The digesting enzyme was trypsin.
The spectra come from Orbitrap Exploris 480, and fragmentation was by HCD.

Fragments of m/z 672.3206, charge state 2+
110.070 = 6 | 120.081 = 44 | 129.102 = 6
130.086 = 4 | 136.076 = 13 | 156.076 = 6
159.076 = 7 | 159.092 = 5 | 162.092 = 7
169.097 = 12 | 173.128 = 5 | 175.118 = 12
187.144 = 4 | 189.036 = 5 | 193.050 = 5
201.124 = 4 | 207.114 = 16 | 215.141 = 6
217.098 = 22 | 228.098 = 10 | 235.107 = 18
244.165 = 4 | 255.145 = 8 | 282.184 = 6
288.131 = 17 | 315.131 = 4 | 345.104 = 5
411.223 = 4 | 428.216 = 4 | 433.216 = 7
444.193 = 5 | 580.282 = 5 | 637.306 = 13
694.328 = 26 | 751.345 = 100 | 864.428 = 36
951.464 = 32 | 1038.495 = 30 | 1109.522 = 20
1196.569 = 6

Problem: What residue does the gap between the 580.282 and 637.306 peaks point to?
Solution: The peaks are 57.024 apart, matching glycine (G) with residue mass 57.021.

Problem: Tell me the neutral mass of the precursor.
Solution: With 1.00728 as the proton mass, (m/z − 1.00728) × 2 = 1342.627 Da.

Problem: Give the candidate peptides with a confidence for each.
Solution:
1) FSASSLGGGFGGGSR (confidence 99%)

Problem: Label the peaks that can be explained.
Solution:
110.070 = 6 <?> | 120.081 = 44 <immonium F> | 129.102 = 6 <?>
130.086 = 4 <?> | 136.076 = 13 <?> | 156.076 = 6 <?>
159.076 = 7 <int SA> | 159.092 = 5 <?> | 162.092 = 7 <?>
169.097 = 12 <?> | 173.128 = 5 <int SL-28> | 175.118 = 12 <y(1)>
187.144 = 4 <?> | 189.036 = 5 <?> | 193.050 = 5 <?>
201.124 = 4 <int SL> | 207.114 = 16 <a(2)> | 215.141 = 6 <?>
217.098 = 22 <b(2)-18> | 228.098 = 10 <?> | 235.107 = 18 <b(2)>
244.165 = 4 <?> | 255.145 = 8 <?> | 282.184 = 6 <?>
288.131 = 17 <b(3)-18> | 315.131 = 4 <?> | 345.104 = 5 <?>
411.223 = 4 <?> | 428.216 = 4 <?> | 433.216 = 7 <y(5)>
444.193 = 5 <?> | 580.282 = 5 <y(6)> | 637.306 = 13 <y(7)>
694.328 = 26 <y(8)> | 751.345 = 100 <y(9)> | 864.428 = 36 <y(10)>
951.464 = 32 <y(11)> | 1038.495 = 30 <y(12)> | 1109.522 = 20 <y(13)>
1196.569 = 6 <y(14)>

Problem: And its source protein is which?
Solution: Keratin, type I cytoskeletal 9 (KRT9, P35527), residues 81 to 95.

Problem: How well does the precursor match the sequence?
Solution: Calculated m/z: 672.3206; error: +0.1 ppm.

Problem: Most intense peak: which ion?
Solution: m/z 751.345 is due to y(9), that is, the last 9 residues (GGGFGGGSR), charge 1+.

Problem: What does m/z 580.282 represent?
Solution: m/z 580.282 corresponds to y(6), i.e. the last 6 residues (FGGGSR), charge 1+.